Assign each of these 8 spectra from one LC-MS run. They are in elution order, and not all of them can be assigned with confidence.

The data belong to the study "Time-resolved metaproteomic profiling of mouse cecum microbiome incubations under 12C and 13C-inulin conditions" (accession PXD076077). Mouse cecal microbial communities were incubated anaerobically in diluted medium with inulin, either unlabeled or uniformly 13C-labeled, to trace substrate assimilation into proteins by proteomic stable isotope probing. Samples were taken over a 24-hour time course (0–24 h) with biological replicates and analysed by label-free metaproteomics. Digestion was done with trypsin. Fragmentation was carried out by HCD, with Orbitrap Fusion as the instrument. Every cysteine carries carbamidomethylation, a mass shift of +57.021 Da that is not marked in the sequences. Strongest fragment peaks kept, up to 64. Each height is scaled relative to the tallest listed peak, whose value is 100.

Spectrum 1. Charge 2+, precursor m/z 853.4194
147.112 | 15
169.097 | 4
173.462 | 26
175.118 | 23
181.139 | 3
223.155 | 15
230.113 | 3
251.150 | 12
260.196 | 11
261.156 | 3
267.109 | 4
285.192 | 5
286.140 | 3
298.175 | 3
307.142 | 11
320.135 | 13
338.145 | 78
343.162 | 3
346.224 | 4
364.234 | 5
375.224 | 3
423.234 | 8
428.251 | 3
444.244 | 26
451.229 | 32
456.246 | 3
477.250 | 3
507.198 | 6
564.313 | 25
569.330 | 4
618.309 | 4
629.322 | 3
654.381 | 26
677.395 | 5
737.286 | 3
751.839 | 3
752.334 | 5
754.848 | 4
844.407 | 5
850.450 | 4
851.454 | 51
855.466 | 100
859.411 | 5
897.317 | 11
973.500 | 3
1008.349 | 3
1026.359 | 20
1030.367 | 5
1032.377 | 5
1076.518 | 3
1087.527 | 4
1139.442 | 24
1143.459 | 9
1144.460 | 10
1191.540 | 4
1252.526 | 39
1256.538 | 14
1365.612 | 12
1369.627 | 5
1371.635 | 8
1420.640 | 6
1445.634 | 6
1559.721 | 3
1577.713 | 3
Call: KGVTQDTELDENDLK as its M+1 isotope, high, 90%
Labelled peaks: 147.112 -> y1, 169.097 -> b2-NH3, 260.196 -> y2, 285.192 -> b3, 375.224 -> y3, 618.309 -> y5, 629.322 -> b6, 751.839 -> y13-NH3 2+, 752.334 -> y13-NH3 2+ iso1, 844.407 -> parent-NH3 2+, 859.411 -> b8, 1076.518 -> y9, 1087.527 -> b10, 1191.540 -> y10, 1420.640 -> y12, 1445.634 -> b13, 1559.721 -> y14-NH3

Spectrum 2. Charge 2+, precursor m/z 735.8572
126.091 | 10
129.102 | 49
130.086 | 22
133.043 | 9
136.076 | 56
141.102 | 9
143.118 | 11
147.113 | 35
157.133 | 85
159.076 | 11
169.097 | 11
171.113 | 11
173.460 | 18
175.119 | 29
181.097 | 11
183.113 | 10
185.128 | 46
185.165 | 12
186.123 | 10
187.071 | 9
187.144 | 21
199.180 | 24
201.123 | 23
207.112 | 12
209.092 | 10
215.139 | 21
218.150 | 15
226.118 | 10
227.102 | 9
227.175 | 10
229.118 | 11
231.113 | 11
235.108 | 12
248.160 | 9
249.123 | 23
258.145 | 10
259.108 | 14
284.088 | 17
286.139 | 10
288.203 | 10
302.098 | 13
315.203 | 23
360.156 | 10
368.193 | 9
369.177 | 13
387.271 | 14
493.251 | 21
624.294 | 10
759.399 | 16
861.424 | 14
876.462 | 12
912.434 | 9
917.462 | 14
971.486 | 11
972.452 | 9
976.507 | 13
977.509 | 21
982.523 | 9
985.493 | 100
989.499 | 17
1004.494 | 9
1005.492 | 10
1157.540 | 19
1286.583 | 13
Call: ALEGDPEQQ[Deamidated]DVIR, low, 50% / ALEGDPEQ[Deamidated]QDVIR, low, 50%
The doubt is over which residue is modified.
Labelled peaks under the best match: 157.133 -> a2, 175.119 -> y1, 185.128 -> b2, 284.088 -> int. EGD-H2O, 288.203 -> y2, 302.098 -> int. EGD, 387.271 -> y3, 493.251 -> y8 2+, 759.399 -> y6, 985.493 -> y8, 1157.540 -> y10, 1286.583 -> y11

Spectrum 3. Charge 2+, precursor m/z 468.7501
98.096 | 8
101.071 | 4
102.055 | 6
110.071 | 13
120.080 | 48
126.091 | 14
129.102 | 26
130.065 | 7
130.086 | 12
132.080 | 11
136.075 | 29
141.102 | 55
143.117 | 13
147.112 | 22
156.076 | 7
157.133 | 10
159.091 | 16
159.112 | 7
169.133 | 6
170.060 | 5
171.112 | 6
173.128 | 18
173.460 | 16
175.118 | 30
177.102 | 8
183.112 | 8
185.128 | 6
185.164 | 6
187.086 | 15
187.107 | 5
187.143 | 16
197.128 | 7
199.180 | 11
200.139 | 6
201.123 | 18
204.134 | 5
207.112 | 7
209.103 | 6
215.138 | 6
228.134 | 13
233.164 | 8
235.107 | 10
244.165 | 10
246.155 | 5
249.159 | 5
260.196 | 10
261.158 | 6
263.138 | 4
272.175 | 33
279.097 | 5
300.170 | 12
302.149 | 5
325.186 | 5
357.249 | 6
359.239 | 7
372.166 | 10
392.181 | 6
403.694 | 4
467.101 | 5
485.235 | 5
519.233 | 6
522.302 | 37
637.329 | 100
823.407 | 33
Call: LWDYLAR, very high, 99%
Labelled peaks: 136.075 -> immonium Y, 159.091 -> immonium W, 175.118 -> y1, 246.155 -> y2, 272.175 -> a2, 300.170 -> b2, 359.239 -> y3, 392.181 -> int. DYL, 403.694 -> y6-NH3 2+, 522.302 -> y4, 637.329 -> y5, 823.407 -> y6

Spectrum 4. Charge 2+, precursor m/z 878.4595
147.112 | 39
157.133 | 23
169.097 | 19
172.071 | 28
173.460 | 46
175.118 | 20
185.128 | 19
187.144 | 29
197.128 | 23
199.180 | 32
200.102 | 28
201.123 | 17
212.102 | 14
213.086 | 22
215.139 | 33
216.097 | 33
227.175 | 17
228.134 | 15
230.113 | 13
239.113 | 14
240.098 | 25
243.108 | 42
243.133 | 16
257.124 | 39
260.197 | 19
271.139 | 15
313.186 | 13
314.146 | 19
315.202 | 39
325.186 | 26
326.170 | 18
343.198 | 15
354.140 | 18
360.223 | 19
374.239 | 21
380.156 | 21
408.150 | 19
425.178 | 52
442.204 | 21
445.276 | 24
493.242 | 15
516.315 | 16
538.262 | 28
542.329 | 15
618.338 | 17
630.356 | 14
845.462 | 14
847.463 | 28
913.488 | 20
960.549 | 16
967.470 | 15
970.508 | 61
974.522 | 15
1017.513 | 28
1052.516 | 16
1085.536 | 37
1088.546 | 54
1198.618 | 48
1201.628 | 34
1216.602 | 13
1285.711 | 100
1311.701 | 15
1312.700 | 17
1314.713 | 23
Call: GNAQAILDGPWNAANIK as its M+3 isotope, very high, 98%
Labelled peaks: 147.112 -> y1, 172.071 -> b2, 243.108 -> b3, 257.124 -> int. NAA, 260.197 -> y2, 271.139 -> int. AQA, 313.186 -> int. QAI, 314.146 -> int. NAQ, 354.140 -> b4-NH3, 374.239 -> y3, 425.178 -> b5-NH3, 442.204 -> b5, 445.276 -> y4, 516.315 -> y5, 538.262 -> b6-NH3, 630.356 -> y6, 913.488 -> y8, 970.508 -> y9, 1085.536 -> y10, 1198.618 -> y11, 1311.701 -> y12, 1312.700 -> y12 iso1

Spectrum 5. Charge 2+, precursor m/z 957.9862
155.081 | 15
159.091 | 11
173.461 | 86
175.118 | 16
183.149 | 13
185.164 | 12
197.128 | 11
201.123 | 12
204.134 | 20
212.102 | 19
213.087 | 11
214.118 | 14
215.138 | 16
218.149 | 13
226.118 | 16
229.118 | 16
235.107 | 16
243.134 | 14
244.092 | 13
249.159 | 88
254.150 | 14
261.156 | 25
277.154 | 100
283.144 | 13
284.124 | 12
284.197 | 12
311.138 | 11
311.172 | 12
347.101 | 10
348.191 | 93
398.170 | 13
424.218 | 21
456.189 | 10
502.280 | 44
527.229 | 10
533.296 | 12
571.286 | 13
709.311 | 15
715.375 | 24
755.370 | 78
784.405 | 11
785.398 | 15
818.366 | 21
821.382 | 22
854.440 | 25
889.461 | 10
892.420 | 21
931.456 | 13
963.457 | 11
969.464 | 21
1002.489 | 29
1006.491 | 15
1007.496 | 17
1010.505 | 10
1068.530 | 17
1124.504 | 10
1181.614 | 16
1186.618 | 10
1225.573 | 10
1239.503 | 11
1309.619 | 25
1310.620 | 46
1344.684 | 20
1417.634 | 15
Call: VNNELYLVDVPGYGYAK as its M+1 isotope, very high, 99%
Labelled peaks: 201.123 -> y2-NH3, 214.118 -> b2, 218.149 -> y2, 755.370 -> y7, 785.398 -> y14-NH3 2+, 854.440 -> y8, 969.464 -> y9, 1068.530 -> y10, 1181.614 -> y11, 1344.684 -> y12

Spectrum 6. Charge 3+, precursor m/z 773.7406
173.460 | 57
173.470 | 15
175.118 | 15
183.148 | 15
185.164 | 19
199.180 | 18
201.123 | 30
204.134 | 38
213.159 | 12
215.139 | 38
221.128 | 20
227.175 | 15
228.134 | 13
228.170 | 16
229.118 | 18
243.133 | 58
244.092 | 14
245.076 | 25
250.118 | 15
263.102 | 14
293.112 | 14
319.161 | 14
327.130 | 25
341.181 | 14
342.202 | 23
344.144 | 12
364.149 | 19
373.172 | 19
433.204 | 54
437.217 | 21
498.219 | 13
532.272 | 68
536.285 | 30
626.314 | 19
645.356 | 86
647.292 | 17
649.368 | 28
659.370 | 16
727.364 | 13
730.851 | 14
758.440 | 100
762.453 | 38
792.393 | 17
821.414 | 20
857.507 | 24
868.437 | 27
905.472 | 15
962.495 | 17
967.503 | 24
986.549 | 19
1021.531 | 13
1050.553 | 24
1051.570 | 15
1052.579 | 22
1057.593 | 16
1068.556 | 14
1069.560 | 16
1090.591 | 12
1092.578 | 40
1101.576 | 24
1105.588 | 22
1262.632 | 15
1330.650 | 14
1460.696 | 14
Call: LEVKPGDEVTFDEVILVNDGK as its M+3 isotope, very high, 99%
Labelled peaks: 185.164 -> int. VI-CO, 199.180 -> int. IL-CO, 201.123 -> int. VT, 204.134 -> y2, 213.159 -> int. VI, 215.139 -> a2, 227.175 -> int. IL, 228.170 -> int. VK, 229.118 -> int. EV, 243.133 -> b2, 245.076 -> int. DE, 263.102 -> int. FD, 319.161 -> y3, 342.202 -> b3, 344.144 -> int. DEV, 364.149 -> int. TFD, 433.204 -> y4, 498.219 -> int. PGDEV, 532.272 -> y5, 645.356 -> y6, 758.440 -> y7, 857.507 -> y8, 868.437 -> b8, 967.503 -> b9, 986.549 -> y9, 1050.553 -> b10-H2O, 1068.556 -> b10, 1069.560 -> b10 iso1, 1101.576 -> y10, 1330.650 -> b12

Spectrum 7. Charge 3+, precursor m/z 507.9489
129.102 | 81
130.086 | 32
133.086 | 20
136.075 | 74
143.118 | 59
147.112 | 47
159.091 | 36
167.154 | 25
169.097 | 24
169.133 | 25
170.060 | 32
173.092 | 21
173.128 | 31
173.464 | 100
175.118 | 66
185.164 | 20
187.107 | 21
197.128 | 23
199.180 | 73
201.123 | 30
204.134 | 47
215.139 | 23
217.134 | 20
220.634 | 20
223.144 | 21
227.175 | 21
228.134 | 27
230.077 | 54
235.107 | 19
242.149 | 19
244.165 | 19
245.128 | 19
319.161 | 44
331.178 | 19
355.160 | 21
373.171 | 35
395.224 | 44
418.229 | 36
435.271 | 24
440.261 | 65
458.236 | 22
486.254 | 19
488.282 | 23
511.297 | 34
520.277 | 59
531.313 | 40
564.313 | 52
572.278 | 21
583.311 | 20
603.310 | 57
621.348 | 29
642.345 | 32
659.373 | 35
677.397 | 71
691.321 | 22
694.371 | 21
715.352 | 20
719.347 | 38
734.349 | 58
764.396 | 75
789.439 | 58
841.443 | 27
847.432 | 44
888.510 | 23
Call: KYDLPFVQLVN[Deamidated]GK, very high, 99%
Labelled peaks: 129.102 -> y1-H2O, 130.086 -> y1-NH3, 136.075 -> immonium Y, 147.112 -> y1, 187.107 -> y2-NH3, 204.134 -> y2, 319.161 -> y3, 418.229 -> y4, 520.277 -> b4, 531.313 -> y5, 642.345 -> y6-NH3, 659.373 -> y6, 764.396 -> b6

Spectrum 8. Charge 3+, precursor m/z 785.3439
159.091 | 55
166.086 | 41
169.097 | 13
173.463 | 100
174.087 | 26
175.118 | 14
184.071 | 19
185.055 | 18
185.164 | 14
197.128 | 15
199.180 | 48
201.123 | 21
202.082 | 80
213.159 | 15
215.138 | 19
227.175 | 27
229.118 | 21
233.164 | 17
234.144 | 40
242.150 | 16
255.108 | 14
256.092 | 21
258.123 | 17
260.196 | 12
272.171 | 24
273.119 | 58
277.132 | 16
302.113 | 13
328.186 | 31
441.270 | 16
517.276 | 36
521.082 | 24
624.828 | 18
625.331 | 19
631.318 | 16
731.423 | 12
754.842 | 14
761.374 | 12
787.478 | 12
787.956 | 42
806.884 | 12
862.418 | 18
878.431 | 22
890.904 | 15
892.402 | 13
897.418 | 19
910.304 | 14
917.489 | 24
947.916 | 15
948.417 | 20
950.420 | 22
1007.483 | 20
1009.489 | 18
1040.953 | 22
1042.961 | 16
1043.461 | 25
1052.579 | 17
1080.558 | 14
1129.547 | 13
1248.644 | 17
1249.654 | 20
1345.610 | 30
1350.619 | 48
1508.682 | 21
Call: NSAWDGDVYGYLDHENPWSK as its M+1 isotope, high, 90%
Labelled peaks: 159.091 -> immonium W, 174.087 -> a2, 184.071 -> b2-H2O, 185.055 -> b2-NH3, 202.082 -> b2, 234.144 -> y2, 255.108 -> b3-H2O, 256.092 -> b3-NH3, 273.119 -> b3, 517.276 -> y4, 631.318 -> y5, 754.842 -> y12 2+, 897.418 -> y7, 947.916 -> y16 2+, 948.417 -> y16 2+ iso1, 1040.953 -> y17 2+, 1345.610 -> y11, 1508.682 -> y12